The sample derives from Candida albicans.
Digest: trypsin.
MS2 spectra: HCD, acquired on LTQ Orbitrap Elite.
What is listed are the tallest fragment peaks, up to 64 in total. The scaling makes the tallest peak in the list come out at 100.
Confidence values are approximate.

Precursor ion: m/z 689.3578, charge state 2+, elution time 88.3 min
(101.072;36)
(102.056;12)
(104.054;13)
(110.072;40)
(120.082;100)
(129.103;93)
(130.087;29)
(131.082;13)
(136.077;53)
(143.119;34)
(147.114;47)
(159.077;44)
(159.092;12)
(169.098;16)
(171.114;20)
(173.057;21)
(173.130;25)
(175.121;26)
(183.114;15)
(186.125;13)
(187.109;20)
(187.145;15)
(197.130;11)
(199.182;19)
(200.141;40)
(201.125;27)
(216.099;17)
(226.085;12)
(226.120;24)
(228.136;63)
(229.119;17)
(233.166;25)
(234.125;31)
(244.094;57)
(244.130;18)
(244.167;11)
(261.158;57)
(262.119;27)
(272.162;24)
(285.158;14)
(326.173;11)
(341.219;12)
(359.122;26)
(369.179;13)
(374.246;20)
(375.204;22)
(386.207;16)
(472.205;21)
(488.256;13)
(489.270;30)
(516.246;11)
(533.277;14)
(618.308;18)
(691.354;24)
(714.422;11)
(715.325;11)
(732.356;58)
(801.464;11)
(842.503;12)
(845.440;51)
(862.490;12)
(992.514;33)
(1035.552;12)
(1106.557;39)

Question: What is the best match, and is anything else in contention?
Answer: TGINFINEDLNK, very strong, 99%

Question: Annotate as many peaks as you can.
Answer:
147.114: y1
261.158: y2
374.246: y3
489.270: y4
618.308: y5
732.356: y6
845.440: y7
992.514: y8
1106.557: y9
159.077: b2
272.162: b3
386.207: b4
533.277: b5
129.103: y1-H2O
130.087: y1-NH3
244.130: y2-NH3
715.325: y6-NH3
369.179: b4-NH3
516.246: b5-NH3
131.082: a2
244.167: a3
285.158: int GIN
359.122: int NED
375.204: int INF
472.205: int INED
102.056: E immonium
120.082: F immonium

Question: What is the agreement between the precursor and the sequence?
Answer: The calculated value is m/z 689.3541, and the resulting error is +5.4 ppm.